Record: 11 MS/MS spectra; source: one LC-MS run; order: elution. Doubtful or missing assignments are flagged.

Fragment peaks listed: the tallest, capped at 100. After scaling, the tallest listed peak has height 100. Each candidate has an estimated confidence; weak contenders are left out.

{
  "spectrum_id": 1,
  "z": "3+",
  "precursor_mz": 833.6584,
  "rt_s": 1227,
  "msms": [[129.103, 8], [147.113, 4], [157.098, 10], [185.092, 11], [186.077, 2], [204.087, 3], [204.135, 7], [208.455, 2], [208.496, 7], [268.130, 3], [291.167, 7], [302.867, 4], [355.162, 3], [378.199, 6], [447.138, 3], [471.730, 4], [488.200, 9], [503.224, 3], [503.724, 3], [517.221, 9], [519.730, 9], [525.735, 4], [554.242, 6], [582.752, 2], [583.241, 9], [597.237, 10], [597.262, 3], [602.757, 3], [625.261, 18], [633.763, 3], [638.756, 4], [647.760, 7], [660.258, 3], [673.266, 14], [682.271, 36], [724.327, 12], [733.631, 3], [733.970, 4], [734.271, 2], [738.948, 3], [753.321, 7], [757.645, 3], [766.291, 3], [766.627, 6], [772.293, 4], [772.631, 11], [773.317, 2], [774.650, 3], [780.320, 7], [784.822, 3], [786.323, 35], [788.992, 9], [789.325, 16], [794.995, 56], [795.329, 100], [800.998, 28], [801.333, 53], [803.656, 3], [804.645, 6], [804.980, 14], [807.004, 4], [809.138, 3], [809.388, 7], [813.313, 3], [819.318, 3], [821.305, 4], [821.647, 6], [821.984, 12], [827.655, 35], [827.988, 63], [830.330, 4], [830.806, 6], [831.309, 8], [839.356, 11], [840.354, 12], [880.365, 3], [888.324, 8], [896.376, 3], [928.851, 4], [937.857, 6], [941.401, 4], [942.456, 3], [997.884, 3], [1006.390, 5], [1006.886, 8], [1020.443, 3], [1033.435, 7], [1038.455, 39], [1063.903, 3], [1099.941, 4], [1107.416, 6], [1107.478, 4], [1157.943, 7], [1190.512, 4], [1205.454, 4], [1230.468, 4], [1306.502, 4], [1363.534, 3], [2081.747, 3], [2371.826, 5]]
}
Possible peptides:
  SPTSDHVN[+0.9840]GHC[+57.0215]TS[+79.9663]PTSQSC[+57.0215]SSGK 0.90
Calculated monoisotopic mass: 2497.9475 Da | Precursor error: +2.3 ppm | Bond coverage: 21 of 22 | Protein match: Syntaxin-binding protein 5-like (STXBP5L, Q9Y2K9) | Species: Homo sapiens
Ions assigned: 129.103 (y1-18), 147.113 (y1), 157.098 (a2), 185.092 (b2), 204.135 (y2), 268.130 (b3-18), 291.167 (y3), 355.162 (b4-18), 378.199 (y4), 488.200 (b5), 517.221 (b10^2+), 519.730 (y10^2+), 554.242 (y11-98^2+), 597.237 (b11^2+), 597.262 (a6), 625.261 (b6), 638.756 (b12-18^2+), 647.760 (b12^2+), 682.271 (b13-98^2+), 724.327 (b7), 753.321 (y7), 772.293 (y21^3+), 800.998 (precursor-98^3+), 801.333 (precursor-98^3+ 13C), 804.645 (y22^3+), 804.980 (y22^3+ 13C), 821.305 (b15-18^2+), 827.655 (precursor-18^3+), 827.988 (precursor-17^3+), 830.806 (y15^2+), 831.309 (y15^2+ 13C), 839.356 (b8), 840.354 (y8), 888.324 (y16^2+), 896.376 (b9), 928.851 (b17-18^2+), 937.857 (b17^2+), 941.401 (y9), 1006.390 (y18^2+), 1006.886 (y18^2+ 13C), 1020.443 (y10-18), 1033.435 (b10), 1038.455 (y10), 1063.903 (y19^2+), 1107.416 (y20^2+), 1107.478 (y11-98), 1157.943 (y21^2+), 1205.454 (y11), 1306.502 (y12), 1363.534 (b13-98)

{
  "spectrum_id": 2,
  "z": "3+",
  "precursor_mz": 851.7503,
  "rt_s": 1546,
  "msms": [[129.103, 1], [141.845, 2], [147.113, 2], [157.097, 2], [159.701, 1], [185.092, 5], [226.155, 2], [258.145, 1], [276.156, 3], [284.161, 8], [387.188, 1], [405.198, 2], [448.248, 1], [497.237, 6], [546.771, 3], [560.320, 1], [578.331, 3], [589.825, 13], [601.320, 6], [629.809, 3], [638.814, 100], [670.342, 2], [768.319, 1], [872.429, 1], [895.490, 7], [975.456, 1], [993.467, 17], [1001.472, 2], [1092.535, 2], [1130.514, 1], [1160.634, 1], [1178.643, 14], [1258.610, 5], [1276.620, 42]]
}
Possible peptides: unknown

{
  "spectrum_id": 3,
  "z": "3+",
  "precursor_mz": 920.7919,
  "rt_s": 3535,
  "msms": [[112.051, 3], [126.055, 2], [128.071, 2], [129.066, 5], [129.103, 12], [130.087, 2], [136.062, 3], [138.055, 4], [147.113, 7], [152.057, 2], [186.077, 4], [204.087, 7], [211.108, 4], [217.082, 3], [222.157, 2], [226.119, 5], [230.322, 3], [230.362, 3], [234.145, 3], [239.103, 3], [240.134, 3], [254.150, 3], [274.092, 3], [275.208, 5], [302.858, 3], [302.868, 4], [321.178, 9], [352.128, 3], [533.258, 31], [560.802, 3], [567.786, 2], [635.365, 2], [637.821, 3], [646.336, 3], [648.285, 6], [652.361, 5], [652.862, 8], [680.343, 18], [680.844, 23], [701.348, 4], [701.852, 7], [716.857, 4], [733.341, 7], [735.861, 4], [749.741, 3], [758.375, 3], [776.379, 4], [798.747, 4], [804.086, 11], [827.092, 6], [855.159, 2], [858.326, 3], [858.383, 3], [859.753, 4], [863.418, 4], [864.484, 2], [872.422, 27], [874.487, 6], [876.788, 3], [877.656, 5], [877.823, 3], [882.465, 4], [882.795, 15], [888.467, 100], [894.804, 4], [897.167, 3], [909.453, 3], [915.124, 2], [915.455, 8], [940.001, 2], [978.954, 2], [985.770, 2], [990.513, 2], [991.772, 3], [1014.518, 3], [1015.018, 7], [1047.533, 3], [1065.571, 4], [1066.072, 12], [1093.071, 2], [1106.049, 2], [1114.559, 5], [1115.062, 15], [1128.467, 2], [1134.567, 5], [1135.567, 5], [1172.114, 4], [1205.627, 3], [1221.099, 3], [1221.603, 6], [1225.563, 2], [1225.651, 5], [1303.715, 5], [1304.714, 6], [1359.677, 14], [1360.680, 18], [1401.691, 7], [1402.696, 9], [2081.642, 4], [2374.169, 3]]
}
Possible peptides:
  ALS[+79.9663]PQRPLTTQQPQSGTLKDPDSSK 0.99
Calculated monoisotopic mass: 2759.3491 Da | Precursor error: +1.7 ppm | Bond coverage: 13 of 24 | Protein match: Synapsin-2 (SYN2, Q92777) | Species: Homo sapiens
Ions assigned: 129.103 (y1-18), 130.087 (y1-17), 147.113 (y1), 234.145 (y2), 254.150 (b3-98), 321.178 (y3), 352.128 (b3), 533.258 (y5), 567.786 (y11^2+), 635.365 (b6-98), 648.285 (y6), 652.361 (b12-98^2+), 652.862 (b12-98^2+ 13C), 680.343 (y13^2+), 680.844 (y13^2+ 13C), 701.348 (b12^2+), 733.341 (b6), 735.861 (y14-17^2+), 758.375 (y7-18), 776.379 (y7), 909.453 (y17^2+), 915.124 (precursor-17^3+), 990.513 (y9), 1014.518 (y19^2+), 1015.018 (y19^2+ 13C), 1047.533 (y10), 1065.571 (b20-98^2+), 1106.049 (b20-17^2+), 1114.559 (b20^2+), 1134.567 (y11), 1135.567 (y11 13C), 1303.715 (b12-98), 1304.714 (b12-98 13C), 1359.677 (y13), 1360.680 (y13 13C), 1401.691 (b12), 1402.696 (b12 13C)

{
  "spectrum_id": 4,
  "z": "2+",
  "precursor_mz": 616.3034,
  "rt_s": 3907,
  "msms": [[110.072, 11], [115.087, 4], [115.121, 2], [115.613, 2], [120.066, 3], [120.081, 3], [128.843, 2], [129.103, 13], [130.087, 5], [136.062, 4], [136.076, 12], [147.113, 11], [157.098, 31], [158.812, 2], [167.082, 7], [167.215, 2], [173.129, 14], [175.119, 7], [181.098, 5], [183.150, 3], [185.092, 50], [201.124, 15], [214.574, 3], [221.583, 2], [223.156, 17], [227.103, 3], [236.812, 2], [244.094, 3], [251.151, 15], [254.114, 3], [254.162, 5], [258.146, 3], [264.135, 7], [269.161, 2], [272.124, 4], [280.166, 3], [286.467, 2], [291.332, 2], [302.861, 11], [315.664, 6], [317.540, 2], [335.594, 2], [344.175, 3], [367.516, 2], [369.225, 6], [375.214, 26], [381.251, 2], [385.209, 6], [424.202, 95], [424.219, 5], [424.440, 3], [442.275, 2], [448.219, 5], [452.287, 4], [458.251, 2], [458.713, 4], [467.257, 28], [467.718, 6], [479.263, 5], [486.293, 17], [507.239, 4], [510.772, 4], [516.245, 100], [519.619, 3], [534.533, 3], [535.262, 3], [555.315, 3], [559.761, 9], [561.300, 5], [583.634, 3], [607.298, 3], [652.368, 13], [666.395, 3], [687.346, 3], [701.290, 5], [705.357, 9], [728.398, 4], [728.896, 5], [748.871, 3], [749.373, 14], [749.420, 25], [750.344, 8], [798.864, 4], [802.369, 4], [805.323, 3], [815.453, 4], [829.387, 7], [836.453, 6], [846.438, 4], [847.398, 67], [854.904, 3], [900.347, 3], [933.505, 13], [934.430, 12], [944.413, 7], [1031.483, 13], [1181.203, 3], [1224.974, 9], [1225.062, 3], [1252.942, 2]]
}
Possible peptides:
  LSPSPPS[+79.9663]PLEK 0.99
Calculated monoisotopic mass: 1230.5897 Da | Precursor error: +2.0 ppm | Bond coverage: 7 of 10 | Protein match: Microtubule-associated protein 1B (MAP1B, P46821) | Species: Homo sapiens
Ions assigned: 129.103 (y1-18), 130.087 (y1-17), 147.113 (y1), 157.098 (internal-SP-28), 167.082 (internal-SP-18), 173.129 (a2), 185.092 (internal-SP), 201.124 (b2), 254.114 (internal-SPS-18), 258.146 (y2-18), 272.124 (internal-SPS), 280.166 (b3-18), 375.214 (y7-98^2+), 385.209 (b4), 424.202 (y7^2+), 458.713 (y8-18^2+), 467.257 (y9-98^2+), 467.718 (y8^2+), 486.293 (y4), 507.239 (y9-18^2+), 510.772 (y10-98^2+), 516.245 (y9^2+), 555.315 (y5-98), 559.761 (y10^2+), 561.300 (b6-18), 607.298 (precursor-18^2+), 652.368 (y6-98), 701.290 (internal-PPS[+79.9663]PLE), 749.420 (y7-98), 750.344 (y6), 829.387 (y7-18), 836.453 (y8-98), 847.398 (y7), 933.505 (y9-98), 934.430 (y8), 1031.483 (y9)

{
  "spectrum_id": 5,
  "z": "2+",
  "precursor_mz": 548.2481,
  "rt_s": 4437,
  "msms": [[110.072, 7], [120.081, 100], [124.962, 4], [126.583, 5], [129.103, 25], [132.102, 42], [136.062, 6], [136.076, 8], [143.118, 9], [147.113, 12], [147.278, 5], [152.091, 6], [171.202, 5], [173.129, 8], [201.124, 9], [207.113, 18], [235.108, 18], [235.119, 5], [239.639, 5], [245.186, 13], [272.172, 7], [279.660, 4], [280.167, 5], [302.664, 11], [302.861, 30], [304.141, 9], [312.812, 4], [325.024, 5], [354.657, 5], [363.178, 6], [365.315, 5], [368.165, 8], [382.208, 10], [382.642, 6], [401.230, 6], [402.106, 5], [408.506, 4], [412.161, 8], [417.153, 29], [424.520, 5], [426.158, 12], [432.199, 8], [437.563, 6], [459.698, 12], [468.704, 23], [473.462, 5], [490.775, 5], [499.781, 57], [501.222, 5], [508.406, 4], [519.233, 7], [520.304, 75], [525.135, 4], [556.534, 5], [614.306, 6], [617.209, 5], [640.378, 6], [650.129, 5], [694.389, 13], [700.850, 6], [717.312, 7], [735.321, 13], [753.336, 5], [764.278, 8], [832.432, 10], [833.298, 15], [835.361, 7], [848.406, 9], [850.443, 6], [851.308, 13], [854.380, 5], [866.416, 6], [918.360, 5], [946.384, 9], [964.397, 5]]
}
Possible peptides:
  FSS[+79.9663]PHQSLL 0.99
Calculated monoisotopic mass: 1094.4798 Da | Precursor error: +1.7 ppm | Bond coverage: 5 of 8 | Protein match: Sodium channel protein type 2 subunit alpha (SCN2A, Q99250) | Species: Homo sapiens
Ions assigned: 110.072 (immonium H), 120.081 (immonium F), 132.102 (y1), 207.113 (a2), 235.108 (b2), 245.186 (y2), 363.178 (internal-PHQ), 382.208 (y7-98^2+), 382.642 (b6^2+), 402.106 (b3), 417.153 (b7-18^2+), 426.158 (b7^2+), 694.389 (y6), 753.336 (b7-98), 764.278 (b6), 833.298 (b7-18), 850.443 (y8-98), 851.308 (b7), 866.416 (b8-98), 946.384 (b8-18), 964.397 (b8)

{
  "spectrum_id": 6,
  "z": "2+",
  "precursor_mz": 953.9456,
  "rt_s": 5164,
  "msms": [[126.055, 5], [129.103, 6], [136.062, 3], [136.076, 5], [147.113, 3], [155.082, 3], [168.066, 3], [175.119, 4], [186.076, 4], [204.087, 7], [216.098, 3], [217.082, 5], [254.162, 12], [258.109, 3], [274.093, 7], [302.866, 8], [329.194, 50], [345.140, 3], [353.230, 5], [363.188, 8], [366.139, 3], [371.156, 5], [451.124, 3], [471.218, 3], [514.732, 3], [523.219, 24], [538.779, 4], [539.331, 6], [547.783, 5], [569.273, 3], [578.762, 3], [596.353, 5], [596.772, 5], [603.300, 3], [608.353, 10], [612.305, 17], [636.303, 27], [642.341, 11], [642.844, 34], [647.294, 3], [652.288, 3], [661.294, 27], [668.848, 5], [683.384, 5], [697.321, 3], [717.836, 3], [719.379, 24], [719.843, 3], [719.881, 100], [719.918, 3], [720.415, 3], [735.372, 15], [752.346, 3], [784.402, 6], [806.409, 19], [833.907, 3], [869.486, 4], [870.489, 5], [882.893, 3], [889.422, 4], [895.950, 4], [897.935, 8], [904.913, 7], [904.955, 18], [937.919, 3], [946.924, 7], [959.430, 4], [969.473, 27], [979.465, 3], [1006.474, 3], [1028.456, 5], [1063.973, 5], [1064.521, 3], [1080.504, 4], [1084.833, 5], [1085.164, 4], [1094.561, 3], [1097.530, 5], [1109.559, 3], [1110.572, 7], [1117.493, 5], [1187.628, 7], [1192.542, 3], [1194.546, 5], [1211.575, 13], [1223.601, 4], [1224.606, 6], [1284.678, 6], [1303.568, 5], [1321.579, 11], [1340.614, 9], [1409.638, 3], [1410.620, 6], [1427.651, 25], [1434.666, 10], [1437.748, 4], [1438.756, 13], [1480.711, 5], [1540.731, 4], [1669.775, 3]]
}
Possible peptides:
  S[+79.9663]ATEPGPPGYSVSPAVPGR picked at isotope +1 0.75
  SAT[+79.9663]EPGPPGYSVSPAVPGR picked at isotope +1 0.10
Protein match: Hepatic and glial cell adhesion molecule (HEPACAM, Q14CZ8) | Species: Homo sapiens
Ions assigned (top candidate): 136.076 (immonium Y), 175.119 (y1), 329.194 (y3), 371.156 (b4-98), 451.124 (b4-18), 596.353 (y6), 642.341 (y13^2+), 642.844 (y13^2+ 13C), 683.384 (y7), 719.379 (y15^2+), 719.881 (y15^2+ 13C), 869.486 (y9), 870.489 (y9 13C), 1437.748 (y15), 1438.756 (y15 13C)

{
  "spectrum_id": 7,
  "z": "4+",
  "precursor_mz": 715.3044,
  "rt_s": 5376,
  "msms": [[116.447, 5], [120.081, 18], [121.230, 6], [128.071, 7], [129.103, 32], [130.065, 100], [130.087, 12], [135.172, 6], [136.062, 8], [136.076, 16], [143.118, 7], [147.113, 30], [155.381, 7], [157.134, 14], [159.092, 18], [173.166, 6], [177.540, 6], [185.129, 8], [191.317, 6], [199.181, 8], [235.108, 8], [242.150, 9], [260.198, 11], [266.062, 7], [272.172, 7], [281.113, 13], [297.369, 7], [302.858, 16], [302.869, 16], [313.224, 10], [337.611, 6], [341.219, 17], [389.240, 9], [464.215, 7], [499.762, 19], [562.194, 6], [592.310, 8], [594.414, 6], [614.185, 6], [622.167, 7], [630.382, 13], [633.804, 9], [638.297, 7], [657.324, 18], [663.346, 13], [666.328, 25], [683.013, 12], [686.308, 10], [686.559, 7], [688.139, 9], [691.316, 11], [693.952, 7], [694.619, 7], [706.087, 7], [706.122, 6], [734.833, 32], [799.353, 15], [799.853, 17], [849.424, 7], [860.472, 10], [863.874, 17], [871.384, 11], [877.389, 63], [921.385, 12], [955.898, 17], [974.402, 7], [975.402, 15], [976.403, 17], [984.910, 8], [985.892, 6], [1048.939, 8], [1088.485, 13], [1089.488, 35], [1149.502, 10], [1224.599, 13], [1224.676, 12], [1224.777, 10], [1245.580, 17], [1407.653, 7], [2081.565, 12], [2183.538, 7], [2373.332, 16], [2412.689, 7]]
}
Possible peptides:
  KNTFTAWS[+79.9663]DEESDYEIDDRDVNK picked at isotope +1 0.90
Calculated monoisotopic mass: 2856.1763 Da | Bond coverage: 10 of 22 | Protein match: La-related protein 1 (LARP1, Q6PKG0) | Species: Homo sapiens
Ions assigned: 120.081 (immonium F), 129.103 (y1-18), 130.087 (y1-17), 136.076 (immonium Y), 147.113 (y1), 159.092 (immonium W), 464.215 (internal-NTFT), 592.310 (b5), 633.804 (y10^2+), 663.346 (b6), 691.316 (y11^2+), 734.833 (y12^2+), 799.353 (y13^2+), 799.853 (y13^2+ 13C), 849.424 (b7), 863.874 (y14^2+), 921.385 (y15^2+), 955.898 (y16-98^2+), 1048.939 (y17-98^2+)

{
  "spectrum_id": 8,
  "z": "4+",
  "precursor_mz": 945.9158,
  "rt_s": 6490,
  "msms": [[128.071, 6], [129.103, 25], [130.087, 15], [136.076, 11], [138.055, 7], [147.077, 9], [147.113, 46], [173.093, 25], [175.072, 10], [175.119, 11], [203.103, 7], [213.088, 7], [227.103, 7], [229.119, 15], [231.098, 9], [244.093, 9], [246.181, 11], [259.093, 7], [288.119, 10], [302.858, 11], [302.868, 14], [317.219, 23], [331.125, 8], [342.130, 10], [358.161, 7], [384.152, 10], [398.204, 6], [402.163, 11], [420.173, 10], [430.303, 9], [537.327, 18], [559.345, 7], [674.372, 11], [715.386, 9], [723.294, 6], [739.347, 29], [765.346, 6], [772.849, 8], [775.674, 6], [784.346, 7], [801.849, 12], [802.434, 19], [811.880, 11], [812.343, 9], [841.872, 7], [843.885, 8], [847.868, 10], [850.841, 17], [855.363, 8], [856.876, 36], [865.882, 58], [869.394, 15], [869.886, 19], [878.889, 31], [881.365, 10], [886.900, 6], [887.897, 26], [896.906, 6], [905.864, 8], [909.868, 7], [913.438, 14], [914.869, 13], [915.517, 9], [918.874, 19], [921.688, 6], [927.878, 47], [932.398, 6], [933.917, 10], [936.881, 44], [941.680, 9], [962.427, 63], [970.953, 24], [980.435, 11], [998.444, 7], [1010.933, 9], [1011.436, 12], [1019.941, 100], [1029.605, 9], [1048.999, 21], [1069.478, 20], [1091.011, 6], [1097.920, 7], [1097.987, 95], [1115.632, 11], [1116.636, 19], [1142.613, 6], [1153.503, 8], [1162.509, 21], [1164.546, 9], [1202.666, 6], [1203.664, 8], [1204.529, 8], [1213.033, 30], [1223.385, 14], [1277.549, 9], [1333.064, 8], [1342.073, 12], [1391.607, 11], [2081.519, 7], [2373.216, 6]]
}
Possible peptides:
  SSSSASSFASVVEETEGVDGEDTGLES[+79.9663]VSSSGTPHKR picked at isotope +1 0.25
  SSSSASSFASVVEETEGVDGEDTGLESVSSSGT[+79.9663]PHKR picked at isotope +1 0.15
  SSSSASSFASVVEETEGVDGEDTGLESVSSS[+79.9663]GTPHKR picked at isotope +1 0.10
  SSSSASSFASVVEETEGVDGEDT[+79.9663]GLESVSSSGTPHKR picked at isotope +1 0.10
Ions assigned (top candidate): 147.077 (a2), 175.072 (b2), 175.119 (y1), 203.103 (internal-ET-28), 213.088 (internal-ET-18), 229.119 (internal-VE), 231.098 (internal-ET), 244.093 (b3-18), 259.093 (internal-EE), 288.119 (internal-TEG), 331.125 (b4-18), 358.161 (internal-VEE), 402.163 (b5-18), 420.173 (b5), 537.327 (y4), 723.294 (b8-18), 784.346 (a9), 811.880 (y15^2+), 812.343 (b9), 869.394 (y16^2+), 881.365 (b10-18), 913.438 (y18-98^2+), 933.917 (y17^2+), 962.427 (y18^2+), 970.953 (y19-98^2+), 980.435 (b11-18), 998.444 (b11), 1010.933 (y19-18^2+), 1011.436 (y19-17^2+), 1019.941 (y19^2+), 1048.999 (y21-98^2+), 1069.478 (y20^2+), 1097.987 (y21^2+), 1153.503 (y22-18^2+), 1162.509 (y22^2+), 1213.033 (y23^2+), 1277.549 (y24^2+), 1333.064 (y25-18^2+), 1342.073 (y25^2+), 1391.607 (y26^2+)

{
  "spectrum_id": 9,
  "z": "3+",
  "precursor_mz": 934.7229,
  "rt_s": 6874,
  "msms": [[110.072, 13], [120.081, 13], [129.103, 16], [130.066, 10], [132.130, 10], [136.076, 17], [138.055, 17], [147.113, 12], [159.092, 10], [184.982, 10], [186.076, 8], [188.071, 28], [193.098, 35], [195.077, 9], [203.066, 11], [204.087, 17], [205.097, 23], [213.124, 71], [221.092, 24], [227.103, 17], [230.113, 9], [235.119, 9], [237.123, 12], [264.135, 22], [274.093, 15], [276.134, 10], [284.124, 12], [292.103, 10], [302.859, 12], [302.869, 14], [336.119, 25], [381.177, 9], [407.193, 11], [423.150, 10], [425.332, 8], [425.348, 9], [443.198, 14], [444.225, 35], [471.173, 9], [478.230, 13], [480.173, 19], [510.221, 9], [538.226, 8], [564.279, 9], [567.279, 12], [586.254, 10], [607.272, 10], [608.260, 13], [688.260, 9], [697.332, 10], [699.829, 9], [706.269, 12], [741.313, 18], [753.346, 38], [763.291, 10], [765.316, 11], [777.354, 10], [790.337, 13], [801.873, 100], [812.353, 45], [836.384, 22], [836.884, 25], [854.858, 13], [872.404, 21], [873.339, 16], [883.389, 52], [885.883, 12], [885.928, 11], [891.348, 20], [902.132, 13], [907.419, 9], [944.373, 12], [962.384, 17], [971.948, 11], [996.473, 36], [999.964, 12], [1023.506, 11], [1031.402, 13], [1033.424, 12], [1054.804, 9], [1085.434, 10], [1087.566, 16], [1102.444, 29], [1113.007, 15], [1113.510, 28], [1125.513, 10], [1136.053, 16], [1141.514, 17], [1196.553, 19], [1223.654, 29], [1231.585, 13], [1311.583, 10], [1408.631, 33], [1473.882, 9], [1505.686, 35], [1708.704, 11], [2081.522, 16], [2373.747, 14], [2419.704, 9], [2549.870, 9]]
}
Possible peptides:
  GYDSGPEGGAAAS[+79.9663]PPPDAELAAC[+57.0215]HPAAW 0.99
Calculated monoisotopic mass: 2801.1429 Da | Precursor error: +1.4 ppm | Bond coverage: 22 of 27 | Protein match: Proline-rich protein 36 (PRR36, Q9H6K5) | Species: Homo sapiens
Ions assigned: 110.072 (immonium H), 136.076 (immonium Y), 159.092 (immonium W), 193.098 (a2), 203.066 (internal-DS), 205.097 (y1), 221.092 (b2), 227.103 (internal-PE), 235.119 (internal-HP), 276.134 (y2), 284.124 (internal-GPE), 336.119 (b3), 381.177 (internal-PPDA), 407.193 (internal-PPPD), 423.150 (b4), 444.225 (y4), 478.230 (internal-PPPDA), 480.173 (b5), 510.221 (internal-PPDAE), 607.272 (internal-PPPDAE), 688.260 (b7-18), 706.269 (b7), 741.313 (y6), 753.346 (y14^2+), 763.291 (b8), 801.873 (y15^2+), 812.353 (y7), 836.384 (y16-98^2+), 836.884 (y16-98^2+ 13C), 873.339 (b10-18), 883.389 (y8), 891.348 (b10), 907.419 (y18-98^2+), 944.373 (b11-18), 962.384 (b11), 996.473 (y9), 999.964 (y21-98^2+), 1033.424 (b12), 1102.444 (b13-98), 1113.007 (y23-98^2+), 1113.510 (y23-98^2+ 13C), 1125.513 (y10), 1141.514 (y24-98^2+), 1196.553 (y11), 1311.583 (y12), 1408.631 (y13), 1505.686 (y14), 1708.704 (b19-98)

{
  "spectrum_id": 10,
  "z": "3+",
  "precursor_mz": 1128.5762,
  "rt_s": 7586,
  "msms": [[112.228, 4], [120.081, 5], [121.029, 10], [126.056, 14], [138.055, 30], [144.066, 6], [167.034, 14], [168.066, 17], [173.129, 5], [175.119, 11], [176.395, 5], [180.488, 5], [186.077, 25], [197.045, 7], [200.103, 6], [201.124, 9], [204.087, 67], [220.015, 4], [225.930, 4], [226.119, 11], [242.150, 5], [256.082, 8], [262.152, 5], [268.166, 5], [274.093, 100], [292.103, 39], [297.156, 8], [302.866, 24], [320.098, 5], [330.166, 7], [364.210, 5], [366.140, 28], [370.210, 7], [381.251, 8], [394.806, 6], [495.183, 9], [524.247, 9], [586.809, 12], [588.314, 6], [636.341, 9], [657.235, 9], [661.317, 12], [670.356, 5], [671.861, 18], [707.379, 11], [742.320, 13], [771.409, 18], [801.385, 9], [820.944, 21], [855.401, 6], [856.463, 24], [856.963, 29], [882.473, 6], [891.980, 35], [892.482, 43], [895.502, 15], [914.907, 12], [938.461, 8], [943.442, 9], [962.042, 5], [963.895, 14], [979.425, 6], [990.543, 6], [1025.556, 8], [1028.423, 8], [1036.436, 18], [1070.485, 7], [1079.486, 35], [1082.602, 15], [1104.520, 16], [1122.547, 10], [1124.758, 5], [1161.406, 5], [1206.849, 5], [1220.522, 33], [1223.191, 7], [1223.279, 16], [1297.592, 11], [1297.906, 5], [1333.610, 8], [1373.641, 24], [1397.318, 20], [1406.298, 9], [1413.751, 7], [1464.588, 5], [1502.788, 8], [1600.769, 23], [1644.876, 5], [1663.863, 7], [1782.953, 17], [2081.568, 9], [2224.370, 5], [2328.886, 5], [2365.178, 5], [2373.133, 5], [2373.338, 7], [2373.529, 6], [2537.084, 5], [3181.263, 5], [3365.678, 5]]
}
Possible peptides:
  RPPEEPPVAAQVAAQVAAPVALPSPPT[+79.9663]PSDGGTK picked at isotope +1 0.90
Calculated monoisotopic mass: 3381.6970 Da | Bond coverage: 12 of 33 | Protein match: 1-phosphatidylinositol 4,5-bisphosphate phosphodiesterase delta-3 (PLCD3, Q8N3E9) | Species: Homo sapiens
Ions assigned: 242.150 (internal-VAA), 268.166 (internal-PVA), 370.210 (internal-VAAQ), 381.251 (internal-PVAL), 586.809 (b11^2+), 636.341 (b12^2+), 661.317 (y7), 671.861 (b13^2+), 707.379 (b14^2+), 771.409 (b15^2+), 820.944 (b16^2+), 856.463 (b17^2+), 856.963 (b17^2+ 13C), 891.980 (b18^2+), 892.482 (b18^2+ 13C), 938.461 (y10-98), 1025.556 (b21^2+), 1036.436 (y10), 1220.522 (y12), 1333.610 (y13), 1413.751 (b14), 1502.788 (y16-98), 1600.769 (y16), 1644.876 (y18-98), 1782.953 (b18)

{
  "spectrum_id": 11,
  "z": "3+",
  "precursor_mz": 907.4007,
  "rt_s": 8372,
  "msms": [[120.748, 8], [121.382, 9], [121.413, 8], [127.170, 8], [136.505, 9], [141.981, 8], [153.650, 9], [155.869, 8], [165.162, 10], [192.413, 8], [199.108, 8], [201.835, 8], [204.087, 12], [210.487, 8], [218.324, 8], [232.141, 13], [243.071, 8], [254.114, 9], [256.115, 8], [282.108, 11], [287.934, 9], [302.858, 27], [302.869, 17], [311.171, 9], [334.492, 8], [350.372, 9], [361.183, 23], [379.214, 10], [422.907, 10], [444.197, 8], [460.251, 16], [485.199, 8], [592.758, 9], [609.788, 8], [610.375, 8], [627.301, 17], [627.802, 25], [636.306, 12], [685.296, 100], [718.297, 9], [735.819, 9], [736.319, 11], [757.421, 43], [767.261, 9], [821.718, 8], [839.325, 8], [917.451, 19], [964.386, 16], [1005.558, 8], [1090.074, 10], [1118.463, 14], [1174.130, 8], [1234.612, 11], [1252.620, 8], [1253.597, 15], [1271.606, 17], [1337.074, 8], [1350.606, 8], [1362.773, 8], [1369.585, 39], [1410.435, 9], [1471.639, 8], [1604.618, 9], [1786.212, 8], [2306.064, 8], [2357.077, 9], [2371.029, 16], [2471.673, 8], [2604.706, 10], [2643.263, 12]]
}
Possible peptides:
  DPSMS[+79.9663]PLGVATLTPSS[+79.9663]TC[+57.0215]PSLVEGR picked at isotope +1 0.40
  DPSMS[+79.9663]PLGVATLTPSST[+79.9663]C[+57.0215]PSLVEGR picked at isotope +1 0.15
  DPSMS[+79.9663]PLGVATLTPS[+79.9663]STC[+57.0215]PSLVEGR picked at isotope +1 0.15
  DPS[+79.9663]MSPLGVATLTPSS[+79.9663]TC[+57.0215]PSLVEGR picked at isotope +1 0.10
Ions assigned (top candidate): 199.108 (internal-TP), 232.141 (y2), 282.108 (b3-18), 361.183 (y3), 379.214 (y7^2+), 460.251 (y4), 636.306 (y12-98^2+), 685.296 (y12^2+), 735.819 (y13^2+), 736.319 (y13^2+ 13C), 757.421 (y7), 917.451 (y8), 964.386 (b9), 1118.463 (b11-18), 1252.620 (b13-98), 1253.597 (y24-98^2+), 1271.606 (y12-98), 1350.606 (b13), 1369.585 (y12)

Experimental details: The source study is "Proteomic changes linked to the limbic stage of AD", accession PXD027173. Sample source (organism): Homo sapiens. The sample: material: brain tissue, entorhinal cortex; clinical group: Alzheimer's disease (Braak stage III-IV); extract: Fe(III)-IMAC phosphopeptide enrichment. Protease: trypsin. MS2 spectra: HCD, acquired on Q Exactive HF.